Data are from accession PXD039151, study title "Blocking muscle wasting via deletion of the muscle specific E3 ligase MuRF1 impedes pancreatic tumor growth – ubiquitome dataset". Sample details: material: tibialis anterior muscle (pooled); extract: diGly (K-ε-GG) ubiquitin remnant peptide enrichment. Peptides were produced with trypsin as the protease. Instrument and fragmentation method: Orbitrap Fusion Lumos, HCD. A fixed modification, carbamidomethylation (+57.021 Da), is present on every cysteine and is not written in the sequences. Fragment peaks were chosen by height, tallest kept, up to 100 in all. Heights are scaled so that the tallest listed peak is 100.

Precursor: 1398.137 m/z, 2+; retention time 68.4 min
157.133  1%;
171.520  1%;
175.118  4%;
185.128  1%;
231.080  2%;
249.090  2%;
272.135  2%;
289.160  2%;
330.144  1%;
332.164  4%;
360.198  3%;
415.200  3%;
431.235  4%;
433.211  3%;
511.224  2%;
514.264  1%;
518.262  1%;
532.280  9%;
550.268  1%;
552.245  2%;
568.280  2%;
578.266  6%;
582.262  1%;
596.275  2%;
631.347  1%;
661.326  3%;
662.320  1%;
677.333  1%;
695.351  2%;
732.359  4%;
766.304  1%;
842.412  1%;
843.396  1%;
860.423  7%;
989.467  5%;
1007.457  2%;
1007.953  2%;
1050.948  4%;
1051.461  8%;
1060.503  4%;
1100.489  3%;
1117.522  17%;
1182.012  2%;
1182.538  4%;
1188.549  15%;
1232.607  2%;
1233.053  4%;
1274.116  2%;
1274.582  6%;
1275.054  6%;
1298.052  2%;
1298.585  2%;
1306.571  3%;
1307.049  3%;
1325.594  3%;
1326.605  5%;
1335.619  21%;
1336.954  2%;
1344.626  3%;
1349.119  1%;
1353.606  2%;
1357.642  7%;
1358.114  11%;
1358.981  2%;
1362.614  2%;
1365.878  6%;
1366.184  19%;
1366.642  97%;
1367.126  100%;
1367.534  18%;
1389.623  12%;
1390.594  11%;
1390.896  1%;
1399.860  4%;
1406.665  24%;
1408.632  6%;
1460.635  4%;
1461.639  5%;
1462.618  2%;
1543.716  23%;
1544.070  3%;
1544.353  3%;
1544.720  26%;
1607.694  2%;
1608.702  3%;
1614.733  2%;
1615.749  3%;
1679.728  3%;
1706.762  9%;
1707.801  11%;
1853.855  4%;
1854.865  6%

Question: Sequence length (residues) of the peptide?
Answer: It contains 25 residues.

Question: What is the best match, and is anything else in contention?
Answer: AIM[Oxidation]TYVSCFYHAFAGAEQAETAANR
Confidence: 0.99
Competing matches: none found

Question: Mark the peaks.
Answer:
175.118 y1
289.160 y2
360.198 y3
431.235 y4
532.280 y5
661.326 y6
732.359 y7
860.423 y8
989.467 y9
1060.503 y10
1117.522 y11
1188.549 y12
1335.619 y13
1406.665 y14
1543.716 y15
1706.762 y16
1853.855 y17
1007.457 y18++
1050.948 y19++
1100.489 y20++
1182.012 y21++
1362.614 y24++
185.128 b2
332.164 b3
433.211 b4
596.275 b5
695.351 b6
1460.635 b12
1607.694 b13
272.135 y2-NH3
514.264 y5-H2O
842.412 y8-H2O
843.396 y8-NH3
1353.606 y24-H2O++
415.200 b4-H2O
578.266 b5-H2O
631.347 b6-CH4SO
677.333 b6-H2O
1325.594 b11-CH4SO
1614.733 b14-CH4SO
157.133 a2
568.280 a5
511.224 internal M[Oxidation]TYV
1007.953 y18++ 13C
1326.605 b11-CH4SO 13C
1461.639 b12 13C
1544.720 y15 13C
1608.702 b13 13C
1615.749 b14-CH4SO 13C
1854.865 y17 13C

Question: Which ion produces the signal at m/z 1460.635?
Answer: Peak at m/z 1460.635, assigned b12: the first 12 residues (AIMTYVSCFYHA), charge 1+.

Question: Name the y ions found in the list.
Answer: y1, y2, y3, y4, y5, y6, y7, y8, y9, y10, y11, y12, y13, y14, y15, y16, y17, y18, y19, y20, y21 and y24.

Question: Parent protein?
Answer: Alpha-actinin-2 (Actn2, Q9JI91), residues 244 to 268; the same sequence is also encoded elsewhere (other genes: 1).